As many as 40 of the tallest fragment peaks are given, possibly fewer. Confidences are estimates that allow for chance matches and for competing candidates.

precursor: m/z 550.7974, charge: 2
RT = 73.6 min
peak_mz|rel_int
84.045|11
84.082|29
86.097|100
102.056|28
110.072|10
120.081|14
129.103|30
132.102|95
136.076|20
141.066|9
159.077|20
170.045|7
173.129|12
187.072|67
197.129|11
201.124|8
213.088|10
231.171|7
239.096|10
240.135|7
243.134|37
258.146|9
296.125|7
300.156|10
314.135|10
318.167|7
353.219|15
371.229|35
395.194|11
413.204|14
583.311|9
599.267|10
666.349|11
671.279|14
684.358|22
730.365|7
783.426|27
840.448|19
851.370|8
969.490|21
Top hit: KELPDTVGEL (confidence 99%)
Modifications: none | Monoisotopic mass: 1099.5761 Da | Precursor error: +3.8 ppm | Cleavages seen: 7 of 9 | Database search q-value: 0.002 | From protein: E3 ubiquitin-protein ligase LRSAM1 (LRSAM1, Q6UWE0) | Protein's organism: Homo sapiens | Order taken from the database: K1-E2, P4-D5
Fragment matches:
* 132.102 = y1 +L
* 318.167 = y3 +GE
* 730.365 = y7
* 258.146 = b2 +KE
* 371.229 = b3 +L
* 583.311 = b5 +PD
* 684.358 = b6 +T
* 783.426 = b7 +V
* 840.448 = b8 +G
* 969.490 = b9 +E
* 243.134 = y2-H2O
* 300.156 = y3-H2O
* 240.135 = b2-H2O
* 353.219 = b3-H2O
* 666.349 = b6-H2O
* 159.077 = int. GE-CO
* 173.129 = int. TV-CO
* 187.072 = int. GE
* 201.124 = int. TV
* 213.088 = int. PD
* 296.125 = int. PDT-H2O
* 314.135 = int. PDT
* 413.204 = int. PDTV
* 599.267 = int. PDTVGE
* 84.045 = imm(E-H2O)
* 84.082 = imm(K-NH3)
* 86.097 = imm(L/I)
* 102.056 = imm(E)

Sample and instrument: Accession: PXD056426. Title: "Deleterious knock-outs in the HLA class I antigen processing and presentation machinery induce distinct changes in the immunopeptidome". The biological source of the sample is Homo sapiens. Conditions of this sample: strain: HAP1; material: cultured cells; extract: HLA class I immunopeptides (W6/32 immunoprecipitation). The analysis was done without digesting the sample with a protease. Instrument: Q Exactive HF; fragmentation: HCD.